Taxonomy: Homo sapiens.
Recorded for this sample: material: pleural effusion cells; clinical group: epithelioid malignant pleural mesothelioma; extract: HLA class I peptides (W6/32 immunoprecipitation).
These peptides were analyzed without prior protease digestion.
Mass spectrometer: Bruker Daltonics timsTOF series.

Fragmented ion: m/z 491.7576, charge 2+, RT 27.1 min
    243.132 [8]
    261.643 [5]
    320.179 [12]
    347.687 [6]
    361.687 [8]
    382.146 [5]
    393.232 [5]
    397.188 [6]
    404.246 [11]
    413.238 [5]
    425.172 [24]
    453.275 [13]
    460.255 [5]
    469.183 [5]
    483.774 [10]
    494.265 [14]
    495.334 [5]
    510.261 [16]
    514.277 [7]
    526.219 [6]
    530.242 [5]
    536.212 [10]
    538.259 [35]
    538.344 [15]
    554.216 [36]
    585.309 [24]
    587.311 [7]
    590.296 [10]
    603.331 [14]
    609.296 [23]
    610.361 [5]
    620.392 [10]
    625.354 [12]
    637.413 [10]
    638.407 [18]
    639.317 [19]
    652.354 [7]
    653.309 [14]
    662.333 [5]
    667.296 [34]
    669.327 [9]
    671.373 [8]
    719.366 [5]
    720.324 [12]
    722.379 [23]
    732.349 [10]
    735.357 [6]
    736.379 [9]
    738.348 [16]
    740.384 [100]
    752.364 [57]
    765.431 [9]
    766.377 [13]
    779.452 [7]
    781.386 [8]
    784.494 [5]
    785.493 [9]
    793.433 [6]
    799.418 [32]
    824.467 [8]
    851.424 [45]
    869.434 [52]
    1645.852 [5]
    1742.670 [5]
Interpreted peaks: 453.28 [y4] | 625.35 [y6] | 740.38 [y7] | 869.43 [y8] | 243.13 [b2] | 530.24 [b5] | 667.30 [b6] | 851.42 [b8] | 722.38 [y7-H2O] | 361.69 [y7-H2O++] | 425.17 [DATH internal]
Peptide: LEDATHIAL
ID confidence: confident
Other possibilities: none
PTMs: none
Elemental formula: C43H71N11O15
Error: -12.7 ppm
Share of listed intensity explained: 34%
Backbone bonds with an ion: 6 of 8
From protein: Ganglioside-induced differentiation-associated protein 2 (GDAP2, Q9NXN4)
Position in protein: 178-186
Taxon: Homo sapiens